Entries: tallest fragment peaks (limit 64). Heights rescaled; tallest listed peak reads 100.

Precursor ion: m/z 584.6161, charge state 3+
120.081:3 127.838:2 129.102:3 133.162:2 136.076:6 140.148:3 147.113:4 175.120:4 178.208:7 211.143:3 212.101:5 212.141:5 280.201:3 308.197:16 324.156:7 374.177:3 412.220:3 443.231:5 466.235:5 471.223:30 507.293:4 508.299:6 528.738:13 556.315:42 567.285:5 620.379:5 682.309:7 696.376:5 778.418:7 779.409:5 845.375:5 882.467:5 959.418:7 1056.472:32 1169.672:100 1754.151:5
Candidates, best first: {"SGMPPIIPNYDTSMTK": "90%"}
Mods: none; Calculated mass: 1750.8270 Da; Precursor mass error: -0.3 ppm; Share of listed intensity explained: 29%; Bonds covered: 7 of 15; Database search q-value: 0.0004; Protein match: Leukotriene A-4 hydrolase isoform X1 (LOC113504874, A0A7E5WQX7); Residues: 493-508
Interpreted peaks:
120.081 3 ?
127.838 2 ?
129.102 3 y1-H2O
133.162 2 ?
136.076 6 imm. Y
140.148 3 ?
147.113 4 y1
175.120 4 ?
178.208 7 ?
211.143 3 ?
212.101 5 ?
212.141 5 ?
280.201 3 ?
308.197 16 internal PPI
324.156 7 ?
374.177 3 ?
412.220 3 ?
443.231 5 ?
466.235 5 y4
471.223 30 ?
507.293 4 ?
508.299 6 ?
528.738 13 y9²⁺
556.315 42 ?
567.285 5 y5
620.379 5 ?
682.309 7 y6
696.376 5 b7
778.418 7 ?
779.409 5 ?
845.375 5 y7
882.467 5 ?
959.418 7 y8
1056.472 32 y9
1169.672 100 ?
1754.151 5 ?

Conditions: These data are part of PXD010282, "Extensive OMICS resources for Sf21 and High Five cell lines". Species in the dataset: Spodoptera frugiperda and Trichoplusia ni. Digestion was done with trypsin. Fragment peaks have been charge-reduced to 1+ wherever their charge could be determined.